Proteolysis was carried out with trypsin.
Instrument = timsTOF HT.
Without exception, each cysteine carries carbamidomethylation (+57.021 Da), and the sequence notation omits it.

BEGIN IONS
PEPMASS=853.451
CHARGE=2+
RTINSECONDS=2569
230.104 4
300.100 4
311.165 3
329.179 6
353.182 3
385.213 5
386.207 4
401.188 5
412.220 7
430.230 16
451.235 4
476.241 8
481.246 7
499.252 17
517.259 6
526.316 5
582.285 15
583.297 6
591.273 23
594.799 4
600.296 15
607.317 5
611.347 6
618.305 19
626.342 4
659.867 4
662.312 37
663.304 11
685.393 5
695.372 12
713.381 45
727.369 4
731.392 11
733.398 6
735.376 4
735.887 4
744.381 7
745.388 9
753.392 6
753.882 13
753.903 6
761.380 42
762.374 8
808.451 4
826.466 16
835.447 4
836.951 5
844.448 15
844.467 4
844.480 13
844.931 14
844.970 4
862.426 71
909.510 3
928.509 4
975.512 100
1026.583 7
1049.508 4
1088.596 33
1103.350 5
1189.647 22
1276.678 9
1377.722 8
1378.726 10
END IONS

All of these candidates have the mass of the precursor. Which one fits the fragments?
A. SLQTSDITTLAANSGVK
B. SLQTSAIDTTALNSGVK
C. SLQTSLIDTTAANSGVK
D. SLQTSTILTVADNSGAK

Option D. Match counts for b and y ions: 8 for A, 7 for B, 7 for C and 17 for D.

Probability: 0.99
Annotated peaks: 329.18: b3, 412.22: b4-18, 430.23: b4, 476.24: y5, 499.25: b5-18, 517.26: b5, 591.27: y6, 600.30: b6-18, 618.31: b6, 662.31: y7, 713.38: b7-18, 731.39: b7, 744.38: y15-18(2+), 753.39: y15(2+), 761.38: y8, 826.47: b8-18, 844.45: precursor-18(2+), 844.48: b8, 844.93: precursor-17(2+), 862.43: y9, 928.51: b9-17, 975.51: y10, 1026.58: b10-18, 1088.60: y11, 1189.65: y12, 1276.68: y13, 1377.72: y14, 1378.73: y14 M+1